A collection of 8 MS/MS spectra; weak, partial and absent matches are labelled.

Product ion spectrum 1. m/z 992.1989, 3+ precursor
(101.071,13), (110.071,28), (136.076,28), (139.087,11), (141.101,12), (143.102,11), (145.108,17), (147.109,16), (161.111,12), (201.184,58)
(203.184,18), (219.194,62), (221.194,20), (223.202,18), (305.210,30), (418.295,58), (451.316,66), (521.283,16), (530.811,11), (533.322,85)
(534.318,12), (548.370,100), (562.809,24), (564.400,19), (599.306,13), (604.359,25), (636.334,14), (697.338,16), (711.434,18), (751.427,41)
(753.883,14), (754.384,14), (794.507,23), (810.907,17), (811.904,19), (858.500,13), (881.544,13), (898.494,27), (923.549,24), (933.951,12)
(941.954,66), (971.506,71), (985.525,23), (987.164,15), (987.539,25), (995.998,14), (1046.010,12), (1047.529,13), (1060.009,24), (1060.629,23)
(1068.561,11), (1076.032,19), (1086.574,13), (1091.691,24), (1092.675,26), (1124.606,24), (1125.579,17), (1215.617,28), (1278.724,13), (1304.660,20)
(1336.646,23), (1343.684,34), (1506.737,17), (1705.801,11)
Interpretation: (+304.21)-TDDRWFPGNLNFDPLGLYPK(+304.21) as its M+1 isotope, secure, 99%
Fragment matches:
(101.071,13) (?), (110.071,28) (?), (136.076,28) (Y immonium), (139.087,11) (?), (141.101,12) (?), (143.102,11) (?), (145.108,17) (?), (147.109,16) (?), (161.111,12) (?), (201.184,58) (?)
(203.184,18) (?), (219.194,62) (?), (221.194,20) (?), (223.202,18) (?), (305.210,30) (whole tag), (418.295,58) (?), (451.316,66) (y1), (521.283,16) (b2), (530.811,11) (?), (533.322,85) (?)
(534.318,12) (?), (548.370,100) (y2), (562.809,24) (?), (564.400,19) (?), (599.306,13) (?), (604.359,25) (?), (636.334,14) (?), (697.338,16) (b9(2+)), (711.434,18) (y3), (751.427,41) (?)
(753.883,14) (b10(2+)), (754.384,14) (b10(2+) iso1), (794.507,23) (?), (810.907,17) (b11(2+)), (811.904,19) (?), (858.500,13) (?), (881.544,13) (y5), (898.494,27) (?), (923.549,24) (?), (933.951,12) (?)
(941.954,66) (b13(2+)), (971.506,71) (?), (985.525,23) (?), (987.164,15) (?), (987.539,25) (?), (995.998,14) (?), (1046.010,12) (?), (1047.529,13) (?), (1060.009,24) (?), (1060.629,23) (?)
(1068.561,11) (?), (1076.032,19) (?), (1086.574,13) (?), (1091.691,24) (y7), (1092.675,26) (?), (1124.606,24) (?), (1125.579,17) (b6), (1215.617,28) (?), (1278.724,13) (?), (1304.660,20) (?)
(1336.646,23) (?), (1343.684,34) (?), (1506.737,17) (b10), (1705.801,11) (?)

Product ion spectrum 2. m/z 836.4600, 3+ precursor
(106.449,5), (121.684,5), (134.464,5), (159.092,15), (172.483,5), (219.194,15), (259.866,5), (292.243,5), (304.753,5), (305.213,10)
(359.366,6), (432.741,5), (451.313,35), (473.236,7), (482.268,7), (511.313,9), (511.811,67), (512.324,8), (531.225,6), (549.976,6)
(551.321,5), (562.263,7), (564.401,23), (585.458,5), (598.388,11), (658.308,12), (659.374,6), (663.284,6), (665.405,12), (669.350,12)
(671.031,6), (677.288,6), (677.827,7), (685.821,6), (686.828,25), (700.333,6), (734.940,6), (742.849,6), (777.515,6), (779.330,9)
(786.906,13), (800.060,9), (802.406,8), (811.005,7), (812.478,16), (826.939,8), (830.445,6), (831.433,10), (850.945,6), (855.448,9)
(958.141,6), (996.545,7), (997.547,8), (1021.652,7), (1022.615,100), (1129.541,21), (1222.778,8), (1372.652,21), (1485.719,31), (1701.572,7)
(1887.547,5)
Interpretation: (+304.21)-NSYW(+31.99)ELWGLPLFDVK(+304.21), probable, 85%; or another sequence or form, outside chance, 15%
Fragment matches:
(106.449,5) (?), (121.684,5) (?), (134.464,5) (?), (159.092,15) (W immonium), (172.483,5) (?), (219.194,15) (?), (259.866,5) (?), (292.243,5) (?), (304.753,5) (?), (305.213,10) (whole tag)
(359.366,6) (?), (432.741,5) (?), (451.313,35) (y1), (473.236,7) (internal PLFD), (482.268,7) (?), (511.313,9) (?), (511.811,67) (y6(2+)), (512.324,8) (?), (531.225,6) (?), (549.976,6) (?)
(551.321,5) (?), (562.263,7) (?), (564.401,23) (?), (585.458,5) (?), (598.388,11) (?), (658.308,12) (?), (659.374,6) (?), (663.284,6) (?), (665.405,12) (y3), (669.350,12) (b3)
(671.031,6) (?), (677.288,6) (?), (677.827,7) (?), (685.821,6) (?), (686.828,25) (?), (700.333,6) (?), (734.940,6) (?), (742.849,6) (?), (777.515,6) (?), (779.330,9) (?)
(786.906,13) (?), (800.060,9) (?), (802.406,8) (?), (811.005,7) (?), (812.478,16) (y4), (826.939,8) (?), (830.445,6) (precursor-H2O(3+)), (831.433,10) (?), (850.945,6) (?), (855.448,9) (?)
(958.141,6) (?), (996.545,7) (?), (997.547,8) (?), (1021.652,7) (?), (1022.615,100) (y6), (1129.541,21) (b6), (1222.778,8) (?), (1372.652,21) (b8), (1485.719,31) (b9), (1701.572,7) (?)
(1887.547,5) (?)

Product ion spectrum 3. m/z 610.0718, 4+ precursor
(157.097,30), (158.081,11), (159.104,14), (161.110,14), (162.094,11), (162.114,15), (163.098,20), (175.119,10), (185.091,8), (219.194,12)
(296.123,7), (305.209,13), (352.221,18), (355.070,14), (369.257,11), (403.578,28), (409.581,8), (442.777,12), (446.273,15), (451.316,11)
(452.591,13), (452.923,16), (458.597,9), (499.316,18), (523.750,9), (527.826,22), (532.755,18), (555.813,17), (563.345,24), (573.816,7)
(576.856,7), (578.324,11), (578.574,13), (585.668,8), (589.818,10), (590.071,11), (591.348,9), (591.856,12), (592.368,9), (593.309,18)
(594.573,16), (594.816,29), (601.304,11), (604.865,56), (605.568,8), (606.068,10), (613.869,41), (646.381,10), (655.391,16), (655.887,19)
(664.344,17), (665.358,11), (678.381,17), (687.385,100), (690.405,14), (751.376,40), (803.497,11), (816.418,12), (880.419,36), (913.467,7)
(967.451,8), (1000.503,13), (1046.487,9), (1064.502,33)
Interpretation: (+304.21)-K(+304.21)MLGATM(+31.99)PSESAM(+15.99)GTIR, uncertain, 55%; or (+304.21)-K(+304.21)M(+31.99)LGATMPSESAM(+15.99)GTIR, outside chance, 30%; or another sequence or form, outside chance, 15%
These differ only in where the modification sits.
Fragment matches under the best match:
(157.097,30) (?), (158.081,11) (?), (159.104,14) (?), (161.110,14) (?), (162.094,11) (?), (162.114,15) (?), (163.098,20) (?), (175.119,10) (y1), (185.091,8) (?), (219.194,12) (?)
(296.123,7) (?), (305.209,13) (?), (352.221,18) (?), (355.070,14) (?), (369.257,11) (b1(2+)), (403.578,28) (?), (409.581,8) (?), (442.777,12) (?), (446.273,15) (y4), (451.316,11) (?)
(452.591,13) (?), (452.923,16) (?), (458.597,9) (?), (499.316,18) (?), (523.750,9) (y10-H2O(2+)), (527.826,22) (?), (532.755,18) (y10(2+)), (555.813,17) (?), (563.345,24) (?), (573.816,7) (?)
(576.856,7) (?), (578.324,11) (?), (578.574,13) (?), (585.668,8) (?), (589.818,10) (?), (590.071,11) (?), (591.348,9) (?), (591.856,12) (?), (592.368,9) (?), (593.309,18) (y5)
(594.573,16) (?), (594.816,29) (?), (601.304,11) (?), (604.865,56) (?), (605.568,8) (precursor-H2O(4+)), (606.068,10) (?), (613.869,41) (?), (646.381,10) (?), (655.391,16) (?), (655.887,19) (?)
(664.344,17) (y6), (665.358,11) (?), (678.381,17) (b7-H2O(2+)), (687.385,100) (b7(2+)), (690.405,14) (?), (751.376,40) (y7), (803.497,11) (?), (816.418,12) (y8-CH4SO), (880.419,36) (y8), (913.467,7) (?)
(967.451,8) (y9), (1000.503,13) (y10-CH4SO), (1046.487,9) (y10-H2O), (1064.502,33) (y10)

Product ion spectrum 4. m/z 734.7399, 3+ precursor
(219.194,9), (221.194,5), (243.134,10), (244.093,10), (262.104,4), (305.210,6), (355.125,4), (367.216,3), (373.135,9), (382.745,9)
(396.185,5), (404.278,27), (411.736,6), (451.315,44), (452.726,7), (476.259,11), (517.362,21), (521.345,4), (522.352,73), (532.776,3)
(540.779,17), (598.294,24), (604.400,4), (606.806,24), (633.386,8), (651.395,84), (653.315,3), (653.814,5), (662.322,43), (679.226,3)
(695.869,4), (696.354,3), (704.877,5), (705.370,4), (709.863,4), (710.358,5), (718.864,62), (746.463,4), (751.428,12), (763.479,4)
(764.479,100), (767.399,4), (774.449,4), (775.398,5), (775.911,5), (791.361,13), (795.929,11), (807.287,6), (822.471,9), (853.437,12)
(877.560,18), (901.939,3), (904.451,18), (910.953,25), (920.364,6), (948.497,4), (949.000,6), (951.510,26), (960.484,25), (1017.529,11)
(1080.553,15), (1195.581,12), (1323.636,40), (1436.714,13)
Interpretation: (+304.21)-VLSM(+15.99)AEEDQILEAK(+304.21) as its M+2 isotope, secure, 99%
Fragment matches:
(219.194,9) (?), (221.194,5) (?), (243.134,10) (internal LE), (244.093,10) (internal DQ), (262.104,4) (?), (305.210,6) (whole tag), (355.125,4) (internal EDQ-H2O), (367.216,3) (?), (373.135,9) (internal EDQ), (382.745,9) (y4(2+))
(396.185,5) (?), (404.278,27) (b1), (411.736,6) (?), (451.315,44) (y1), (452.726,7) (?), (476.259,11) (?), (517.362,21) (b2), (521.345,4) (?), (522.352,73) (y2), (532.776,3) (?)
(540.779,17) (?), (598.294,24) (?), (604.400,4) (b3), (606.806,24) (?), (633.386,8) (y3-H2O), (651.395,84) (y3), (653.315,3) (?), (653.814,5) (?), (662.322,43) (?), (679.226,3) (?)
(695.869,4) (?), (696.354,3) (?), (704.877,5) (?), (705.370,4) (?), (709.863,4) (?), (710.358,5) (?), (718.864,62) (?), (746.463,4) (y4-H2O), (751.428,12) (b4), (763.479,4) (?)
(764.479,100) (y4), (767.399,4) (?), (774.449,4) (?), (775.398,5) (?), (775.911,5) (?), (791.361,13) (?), (795.929,11) (?), (807.287,6) (?), (822.471,9) (b5), (853.437,12) (?)
(877.560,18) (y5), (901.939,3) (?), (904.451,18) (?), (910.953,25) (?), (920.364,6) (?), (948.497,4) (?), (949.000,6) (?), (951.510,26) (b6), (960.484,25) (?), (1017.529,11) (?)
(1080.553,15) (b7), (1195.581,12) (b8), (1323.636,40) (b9), (1436.714,13) (b10)

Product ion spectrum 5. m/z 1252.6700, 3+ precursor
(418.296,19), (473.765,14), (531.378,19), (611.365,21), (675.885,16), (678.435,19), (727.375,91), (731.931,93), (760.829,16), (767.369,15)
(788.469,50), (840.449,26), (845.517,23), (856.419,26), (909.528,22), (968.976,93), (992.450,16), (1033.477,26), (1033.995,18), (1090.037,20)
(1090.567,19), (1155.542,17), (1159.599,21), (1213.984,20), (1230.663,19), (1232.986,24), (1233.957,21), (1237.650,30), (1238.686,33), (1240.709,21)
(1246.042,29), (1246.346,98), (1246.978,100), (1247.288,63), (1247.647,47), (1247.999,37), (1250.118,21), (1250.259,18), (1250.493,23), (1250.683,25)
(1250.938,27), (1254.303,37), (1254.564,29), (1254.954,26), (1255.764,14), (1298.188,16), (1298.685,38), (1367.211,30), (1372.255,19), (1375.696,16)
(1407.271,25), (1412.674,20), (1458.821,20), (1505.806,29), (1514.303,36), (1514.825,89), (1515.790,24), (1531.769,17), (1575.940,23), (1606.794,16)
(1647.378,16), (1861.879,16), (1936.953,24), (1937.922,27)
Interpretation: (+304.21)-LLYNTLGAAQLILEPEGELHDFATLPSPEAAR as its M+2 isotope, probable, 90%
Fragment matches:
(418.296,19) (b1), (473.765,14) (?), (531.378,19) (b2), (611.365,21) (?), (675.885,16) (?), (678.435,19) (?), (727.375,91) (y7), (731.931,93) (?), (760.829,16) (?), (767.369,15) (?)
(788.469,50) (?), (840.449,26) (y8), (845.517,23) (?), (856.419,26) (?), (909.528,22) (b5), (968.976,93) (y18(2+)), (992.450,16) (?), (1033.477,26) (y19(2+)), (1033.995,18) (?), (1090.037,20) (y20(2+))
(1090.567,19) (?), (1155.542,17) (?), (1159.599,21) (y11), (1213.984,20) (?), (1230.663,19) (?), (1232.986,24) (?), (1233.957,21) (?), (1237.650,30) (?), (1238.686,33) (?), (1240.709,21) (b20(2+))
(1246.042,29) (?), (1246.346,98) (precursor-NH3(3+)), (1246.978,100) (?), (1247.288,63) (?), (1247.647,47) (?), (1247.999,37) (?), (1250.118,21) (?), (1250.259,18) (?), (1250.493,23) (?), (1250.683,25) (?)
(1250.938,27) (?), (1254.303,37) (?), (1254.564,29) (?), (1254.954,26) (?), (1255.764,14) (?), (1298.188,16) (b21(2+)), (1298.685,38) (b21(2+) iso1), (1367.211,30) (?), (1372.255,19) (?), (1375.696,16) (?)
(1407.271,25) (b23(2+)), (1412.674,20) (?), (1458.821,20) (?), (1505.806,29) (b25-NH3(2+)), (1514.303,36) (b25(2+)), (1514.825,89) (?), (1515.790,24) (?), (1531.769,17) (?), (1575.940,23) (b12), (1606.794,16) (?)
(1647.378,16) (?), (1861.879,16) (?), (1936.953,24) (y18), (1937.922,27) (?)

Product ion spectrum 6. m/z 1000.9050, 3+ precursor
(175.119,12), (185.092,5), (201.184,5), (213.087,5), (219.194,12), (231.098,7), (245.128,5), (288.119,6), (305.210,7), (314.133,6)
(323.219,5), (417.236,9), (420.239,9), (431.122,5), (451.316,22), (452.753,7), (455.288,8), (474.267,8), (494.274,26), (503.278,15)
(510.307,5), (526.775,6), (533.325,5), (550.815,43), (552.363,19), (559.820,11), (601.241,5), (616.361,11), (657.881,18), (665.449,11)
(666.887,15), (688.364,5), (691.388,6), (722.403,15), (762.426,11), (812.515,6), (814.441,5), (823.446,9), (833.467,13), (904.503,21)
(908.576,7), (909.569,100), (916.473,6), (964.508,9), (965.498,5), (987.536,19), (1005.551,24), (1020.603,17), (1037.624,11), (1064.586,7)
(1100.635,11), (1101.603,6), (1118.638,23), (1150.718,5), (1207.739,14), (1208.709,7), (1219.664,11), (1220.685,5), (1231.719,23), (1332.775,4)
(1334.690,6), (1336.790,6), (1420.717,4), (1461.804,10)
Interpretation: (+304.21)-DIGTAAATILTQTTEGLQPFLTK(+304.21) as its M+2 isotope, probable, 90%; or (+304.21)-DIGTAAATILTQ(+0.98)TTEGLQPFLTK(+304.21) as its M+1 isotope, outside chance, 5%
The extra dalton could be deamidation or an isotope peak.
Fragment matches under the best match:
(175.119,12) (?), (185.092,5) (?), (201.184,5) (?), (213.087,5) (internal TE-H2O), (219.194,12) (?), (231.098,7) (internal TE), (245.128,5) (internal PF), (288.119,6) (internal TEG), (305.210,7) (whole tag), (314.133,6) (?)
(323.219,5) (?), (417.236,9) (?), (420.239,9) (b1), (431.122,5) (?), (451.316,22) (y1), (452.753,7) (?), (455.288,8) (y5(2+)), (474.267,8) (?), (494.274,26) (?), (503.278,15) (?)
(510.307,5) (y6-H2O(2+)), (526.775,6) (?), (533.325,5) (b2), (550.815,43) (?), (552.363,19) (y2), (559.820,11) (?), (601.241,5) (?), (616.361,11) (?), (657.881,18) (?), (665.449,11) (y3)
(666.887,15) (?), (688.364,5) (?), (691.388,6) (b4), (722.403,15) (?), (762.426,11) (b5), (812.515,6) (y4), (814.441,5) (?), (823.446,9) (?), (833.467,13) (b6), (904.503,21) (b7)
(908.576,7) (?), (909.569,100) (y5), (916.473,6) (?), (964.508,9) (?), (965.498,5) (?), (987.536,19) (b8-H2O), (1005.551,24) (b8), (1020.603,17) (y6-NH3), (1037.624,11) (y6), (1064.586,7) (?)
(1100.635,11) (b9-H2O), (1101.603,6) (?), (1118.638,23) (b9), (1150.718,5) (y7), (1207.739,14) (y8), (1208.709,7) (?), (1219.664,11) (?), (1220.685,5) (?), (1231.719,23) (b10), (1332.775,4) (b11)
(1334.690,6) (?), (1336.790,6) (y9), (1420.717,4) (?), (1461.804,10) (?)

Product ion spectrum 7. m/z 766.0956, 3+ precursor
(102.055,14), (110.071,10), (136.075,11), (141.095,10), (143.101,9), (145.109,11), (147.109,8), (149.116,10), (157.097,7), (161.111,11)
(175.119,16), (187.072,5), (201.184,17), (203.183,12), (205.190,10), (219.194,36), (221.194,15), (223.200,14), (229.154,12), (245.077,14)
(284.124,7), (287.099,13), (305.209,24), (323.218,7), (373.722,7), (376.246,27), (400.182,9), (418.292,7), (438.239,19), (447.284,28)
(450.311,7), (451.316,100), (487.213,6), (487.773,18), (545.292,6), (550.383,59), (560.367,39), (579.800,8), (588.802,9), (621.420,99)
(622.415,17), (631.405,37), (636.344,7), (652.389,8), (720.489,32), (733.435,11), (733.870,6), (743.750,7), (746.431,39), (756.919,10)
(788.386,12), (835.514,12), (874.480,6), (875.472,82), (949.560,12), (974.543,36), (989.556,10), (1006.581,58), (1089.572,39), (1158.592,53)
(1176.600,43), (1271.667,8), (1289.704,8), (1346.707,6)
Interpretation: (+304.21)-AALADEVDSIGNN(+0.98)VAVK(+304.21) as its M+1 isotope, probable, 90%
Fragment matches:
(102.055,14) (E immonium), (110.071,10) (?), (136.075,11) (?), (141.095,10) (?), (143.101,9) (?), (145.109,11) (?), (147.109,8) (?), (149.116,10) (?), (157.097,7) (?), (161.111,11) (?)
(175.119,16) (?), (187.072,5) (internal AD), (201.184,17) (?), (203.183,12) (?), (205.190,10) (?), (219.194,36) (?), (221.194,15) (?), (223.200,14) (?), (229.154,12) (?), (245.077,14) (internal DE)
(284.124,7) (?), (287.099,13) (internal GNN(+0.98)), (305.209,24) (whole tag), (323.218,7) (?), (373.722,7) (?), (376.246,27) (b1), (400.182,9) (internal IGNN(+0.98)), (418.292,7) (?), (438.239,19) (?), (447.284,28) (b2)
(450.311,7) (?), (451.316,100) (y1), (487.213,6) (?), (487.773,18) (?), (545.292,6) (?), (550.383,59) (y2), (560.367,39) (b3), (579.800,8) (?), (588.802,9) (?), (621.420,99) (y3)
(622.415,17) (?), (631.405,37) (b4), (636.344,7) (?), (652.389,8) (?), (720.489,32) (y4), (733.435,11) (?), (733.870,6) (?), (743.750,7) (?), (746.431,39) (b5), (756.919,10) (?)
(788.386,12) (?), (835.514,12) (y5), (874.480,6) (?), (875.472,82) (b6), (949.560,12) (y6), (974.543,36) (b7), (989.556,10) (y7-NH3), (1006.581,58) (y7), (1089.572,39) (b8), (1158.592,53) (b9-H2O)
(1176.600,43) (b9), (1271.667,8) (b10-H2O), (1289.704,8) (?), (1346.707,6) (b11)

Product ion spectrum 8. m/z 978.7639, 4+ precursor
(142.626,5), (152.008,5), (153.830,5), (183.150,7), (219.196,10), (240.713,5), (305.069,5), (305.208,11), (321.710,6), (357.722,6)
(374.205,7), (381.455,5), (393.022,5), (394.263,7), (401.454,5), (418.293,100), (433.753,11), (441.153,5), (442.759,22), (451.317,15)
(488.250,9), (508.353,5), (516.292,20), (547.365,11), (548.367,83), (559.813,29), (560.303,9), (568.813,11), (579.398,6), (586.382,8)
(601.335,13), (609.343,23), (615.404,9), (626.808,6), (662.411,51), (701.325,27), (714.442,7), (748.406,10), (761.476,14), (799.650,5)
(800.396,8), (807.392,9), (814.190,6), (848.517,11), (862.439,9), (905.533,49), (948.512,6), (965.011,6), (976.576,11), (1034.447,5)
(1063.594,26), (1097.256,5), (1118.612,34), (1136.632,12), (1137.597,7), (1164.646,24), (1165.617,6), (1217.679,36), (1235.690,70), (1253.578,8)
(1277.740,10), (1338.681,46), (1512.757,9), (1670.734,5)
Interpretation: (+304.21)-IPAQSTFSVPIYGGIFNNM(+15.99)EFLTSAGSVNPK(+304.21) as its M+1 isotope, uncertain, 60%; or (+304.21)-IPAQSTFSVPIYGGIFN(+0.98)NM(+15.99)EFLTSAGSVNPK(+304.21), outside chance, 15%; or (+304.21)-IPAQSTFSVPIYGGIFNN(+0.98)M(+15.99)EFLTSAGSVNPK(+304.21), outside chance, 15%
The extra dalton could be deamidation or an isotope peak.
Fragment matches under the best match:
(142.626,5) (?), (152.008,5) (?), (153.830,5) (?), (183.150,7) (?), (219.196,10) (?), (240.713,5) (?), (305.069,5) (?), (305.208,11) (?), (321.710,6) (?), (357.722,6) (?)
(374.205,7) (internal PIY), (381.455,5) (?), (393.022,5) (?), (394.263,7) (?), (401.454,5) (?), (418.293,100) (b1), (433.753,11) (?), (441.153,5) (?), (442.759,22) (?), (451.317,15) (y1)
(488.250,9) (internal PIYGG), (508.353,5) (?), (516.292,20) (?), (547.365,11) (?), (548.367,83) (y2), (559.813,29) (?), (560.303,9) (?), (568.813,11) (?), (579.398,6) (?), (586.382,8) (b3)
(601.335,13) (internal PIYGGI), (609.343,23) (?), (615.404,9) (?), (626.808,6) (?), (662.411,51) (y3), (701.325,27) (?), (714.442,7) (b4), (748.406,10) (?), (761.476,14) (y4), (799.650,5) (?)
(800.396,8) (?), (807.392,9) (?), (814.190,6) (?), (848.517,11) (y5), (862.439,9) (?), (905.533,49) (y6), (948.512,6) (?), (965.011,6) (?), (976.576,11) (y7), (1034.447,5) (?)
(1063.594,26) (y8), (1097.256,5) (?), (1118.612,34) (b8-H2O), (1136.632,12) (b8), (1137.597,7) (?), (1164.646,24) (y9), (1165.617,6) (?), (1217.679,36) (b9-H2O), (1235.690,70) (b9), (1253.578,8) (?)
(1277.740,10) (y10), (1338.681,46) (y22(2+)), (1512.757,9) (?), (1670.734,5) (?)

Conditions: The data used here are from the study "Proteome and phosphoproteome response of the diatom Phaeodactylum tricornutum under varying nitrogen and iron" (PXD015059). The sample analysed here came from Phaeodactylum tricornutum. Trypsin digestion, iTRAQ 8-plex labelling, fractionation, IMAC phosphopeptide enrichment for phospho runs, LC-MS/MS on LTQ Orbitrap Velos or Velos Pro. Digest: trypsin. The instrument in this experiment was LTQ Orbitrap Velos.